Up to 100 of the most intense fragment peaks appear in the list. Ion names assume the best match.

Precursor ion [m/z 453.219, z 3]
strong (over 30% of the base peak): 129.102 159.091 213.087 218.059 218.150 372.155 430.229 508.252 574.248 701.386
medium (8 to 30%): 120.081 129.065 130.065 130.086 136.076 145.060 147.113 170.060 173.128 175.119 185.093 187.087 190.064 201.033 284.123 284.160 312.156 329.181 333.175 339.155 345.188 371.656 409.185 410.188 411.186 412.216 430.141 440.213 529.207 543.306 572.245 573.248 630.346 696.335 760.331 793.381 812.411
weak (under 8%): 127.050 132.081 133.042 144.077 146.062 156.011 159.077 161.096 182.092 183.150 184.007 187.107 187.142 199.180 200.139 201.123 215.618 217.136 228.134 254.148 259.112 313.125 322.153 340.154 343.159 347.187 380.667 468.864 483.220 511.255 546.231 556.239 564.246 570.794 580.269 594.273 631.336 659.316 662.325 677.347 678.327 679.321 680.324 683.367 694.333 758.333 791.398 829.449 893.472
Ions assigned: y1 +K at 147.113, y2 +A at 218.150, y3 +D at 333.175, y4 +P at 430.229, y4²⁺ at 215.618, y5 +L at 543.306, y6 +S at 630.346, y7 +A at 701.386, y8 +Q at 829.449, y11²⁺ +PDV at 570.794, b2 +GC[Carbamidomethyl] at 218.059, b4 +PD at 430.141, b5 +V at 529.207, y1-H2O at 129.102, y1-NH3 at 130.086, y2-H2O at 200.139, y2-NH3 at 201.123, y4-H2O at 412.216, y7-H2O at 683.367, y8-NH3 at 812.411, a2 at 190.064, prec²⁺ at 679.321, internal PDA at 284.123, internal PDV at 312.156, internal DVQ at 343.159, internal PDVQ at 440.213, internal PDVQA at 511.255, Imm-C(cam) at 133.042
Putative IDs:
1. GC[Carbamidomethyl]PDVQASLPDAK (prob. 99%)
Molecular formula: C56H92N16O21S
Calculated monoisotopic mass: 1356.6344 Da
Neutral mass: 1356.635 Da
Order not shown by the fragments: G1-C2, P3-D4

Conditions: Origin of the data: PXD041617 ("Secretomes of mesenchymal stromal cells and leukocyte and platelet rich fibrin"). organism=Homo sapiens. Cleavage enzyme: trypsin. How were the spectra acquired? On LTQ Orbitrap Elite, using HCD.